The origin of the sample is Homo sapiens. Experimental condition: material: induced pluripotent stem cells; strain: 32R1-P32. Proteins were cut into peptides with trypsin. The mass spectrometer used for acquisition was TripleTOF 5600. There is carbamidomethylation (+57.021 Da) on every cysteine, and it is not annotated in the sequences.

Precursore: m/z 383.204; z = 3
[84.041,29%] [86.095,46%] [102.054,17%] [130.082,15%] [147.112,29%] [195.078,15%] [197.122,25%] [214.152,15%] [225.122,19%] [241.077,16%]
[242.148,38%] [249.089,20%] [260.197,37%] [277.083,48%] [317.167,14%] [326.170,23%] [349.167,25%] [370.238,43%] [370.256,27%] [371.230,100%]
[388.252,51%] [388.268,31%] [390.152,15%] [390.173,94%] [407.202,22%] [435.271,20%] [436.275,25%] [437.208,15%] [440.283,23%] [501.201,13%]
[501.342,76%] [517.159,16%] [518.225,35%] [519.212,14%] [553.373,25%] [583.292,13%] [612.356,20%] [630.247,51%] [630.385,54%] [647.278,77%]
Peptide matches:
* M(ox)ELQEIQLK - low
* M(ox)EIQEIQLK - low
These differ only by I and L, which have the same mass.
Observed mass: 1146.590 Da
Ion assignments for the leading candidate:
[84.041,29%] [unknown] [86.095,46%] [immonium L/I] [102.054,17%] [immonium E] [130.082,15%] [unknown] [147.112,29%] [y_1+] [195.078,15%] [unknown] [197.122,25%] [unknown] [214.152,15%] [unknown] [225.122,19%] [unknown] [241.077,16%] [unknown]
[242.148,38%] [unknown] [249.089,20%] [a_2+] [260.197,37%] [y_2+] [277.083,48%] [b_2+] [317.167,14%] [unknown] [326.170,23%] [b_3-CH4SO+] [349.167,25%] [unknown] [370.238,43%] [unknown] [370.256,27%] [unknown] [371.230,100%] [y_3-NH3+]
[388.252,51%] [y_3+] [388.268,31%] [unknown] [390.152,15%] [unknown] [390.173,94%] [b_3+] [407.202,22%] [unknown] [435.271,20%] [unknown] [436.275,25%] [unknown] [437.208,15%] [unknown] [440.283,23%] [unknown] [501.201,13%] [b_4-NH3+]
[501.342,76%] [y_4+] [517.159,16%] [unknown] [518.225,35%] [b_4+] [519.212,14%] [unknown] [553.373,25%] [unknown] [583.292,13%] [unknown] [612.356,20%] [unknown] [630.247,51%] [b_5-NH3+] [630.385,54%] [y_5+] [647.278,77%] [b_5+]